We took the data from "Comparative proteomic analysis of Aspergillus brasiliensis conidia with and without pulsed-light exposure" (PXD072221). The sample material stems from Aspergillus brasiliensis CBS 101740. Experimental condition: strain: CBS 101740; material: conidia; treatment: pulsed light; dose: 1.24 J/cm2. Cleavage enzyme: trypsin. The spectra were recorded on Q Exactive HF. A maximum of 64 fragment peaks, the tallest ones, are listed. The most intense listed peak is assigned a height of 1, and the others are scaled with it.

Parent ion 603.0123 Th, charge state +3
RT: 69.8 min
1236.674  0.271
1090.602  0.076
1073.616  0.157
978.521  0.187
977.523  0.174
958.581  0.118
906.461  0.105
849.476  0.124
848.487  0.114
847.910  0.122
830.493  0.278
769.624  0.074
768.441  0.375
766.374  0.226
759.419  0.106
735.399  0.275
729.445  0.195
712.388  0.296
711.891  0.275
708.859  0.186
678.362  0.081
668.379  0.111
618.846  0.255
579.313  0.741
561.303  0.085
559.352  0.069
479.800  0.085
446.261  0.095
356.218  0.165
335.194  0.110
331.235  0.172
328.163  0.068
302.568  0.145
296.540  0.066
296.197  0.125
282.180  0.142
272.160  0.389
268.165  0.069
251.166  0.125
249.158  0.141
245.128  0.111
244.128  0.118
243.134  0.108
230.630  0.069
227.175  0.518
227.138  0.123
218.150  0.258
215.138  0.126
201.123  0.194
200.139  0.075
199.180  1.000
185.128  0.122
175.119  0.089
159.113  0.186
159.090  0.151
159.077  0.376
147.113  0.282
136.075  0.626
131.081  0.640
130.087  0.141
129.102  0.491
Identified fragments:
y1 +K	147.113
y2 +A	218.150
y3 +L	331.235
y4 +D	446.261
y5 +L	559.352
y7 +GL	729.445
y8 +T	830.493
y9 +K	958.581
y9^2	479.800
y10 +D	1073.616
y11 +Y	1236.674
y11^2	618.846
y12^2 +V	668.379
y13^2 +S	711.891
y14^2 +L	768.441
b2 +SA	159.077
b3 +I	272.160
b9	977.523
y1-H2O	129.102
y1-NH3	130.087
y2-H2O	200.139
y2-NH3	201.123
y7-H2O^2	356.218
y14-H2O^2	759.419
a2	131.081
internal AI	185.128
internal IL-CO	199.180
internal IL	227.175
internal DK	244.128
imm(Y)	136.075
y13^2 isotope	712.388
b9 isotope	978.521
Proposed sequence: SAILSVYDKTGLLDLAK (99%)
PTMs: none | Molecular formula: C82H139N19O26 | Monoisotopic mass: 1806.0139 Da | Intensity explained: 67% | Cleavages seen: 14 of 16 | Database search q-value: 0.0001 | Protein: MGS-like domain-containing protein (ASPBRDRAFT_44222, A0A1L9UI06) | Organism: Aspergillus brasiliensis | Observed mass: 1806.015 Da | Order not shown by the fragments: S1-A2, G11-L12